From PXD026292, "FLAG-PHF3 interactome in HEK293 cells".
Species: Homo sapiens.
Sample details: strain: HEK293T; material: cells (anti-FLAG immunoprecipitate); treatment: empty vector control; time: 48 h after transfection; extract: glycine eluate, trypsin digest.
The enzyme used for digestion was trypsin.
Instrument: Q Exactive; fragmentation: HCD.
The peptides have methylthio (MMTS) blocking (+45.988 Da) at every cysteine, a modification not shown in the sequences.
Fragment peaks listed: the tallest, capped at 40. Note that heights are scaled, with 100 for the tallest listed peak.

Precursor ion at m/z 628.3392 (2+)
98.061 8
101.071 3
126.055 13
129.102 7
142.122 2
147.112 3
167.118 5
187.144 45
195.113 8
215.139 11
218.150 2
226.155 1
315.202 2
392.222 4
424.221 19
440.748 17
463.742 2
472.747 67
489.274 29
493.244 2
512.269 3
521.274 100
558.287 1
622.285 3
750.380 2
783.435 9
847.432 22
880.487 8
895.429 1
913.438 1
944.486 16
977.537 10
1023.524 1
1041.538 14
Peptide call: TIPPPKEQM[+15.9949]AK
How sure: 0.99
Mods: oxidation on M9; Chemical formula: C55H94N14O17S; Mass error: -0.3 ppm; Matched intensity: 94%; Bond coverage: 8 of 10; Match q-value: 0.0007; Peptide ends: one end was not made by the enzyme; Residues the ladder does not order: T1-I2, Q8-M9
Peak assignments: Q immonium 101.07 | y1-H2O 129.10 | y1 147.11 | internal-PP-CO 167.12 | a2 187.14 | internal-PP 195.11 | b2 215.14 | y2 218.15 | internal-PK 226.16 | y7-CH4SO 2+ 392.22 | y7 2+ 424.22 | y8-CH4SO 2+ 440.75 | y8-H2O 2+ 463.74 | y8 2+ 472.75 | y9-CH4SO 2+ 489.27 | y4 493.24 | y9-H2O 2+ 512.27 | y9 2+ 521.27 | y5-CH4SO 558.29 | y5 622.29 | y6 750.38 | y7-CH4SO 783.44 | y7 847.43 | y8-CH4SO 880.49 | y8 944.49 | y9-CH4SO 977.54 | y9-H2O 1023.52 | y9 1041.54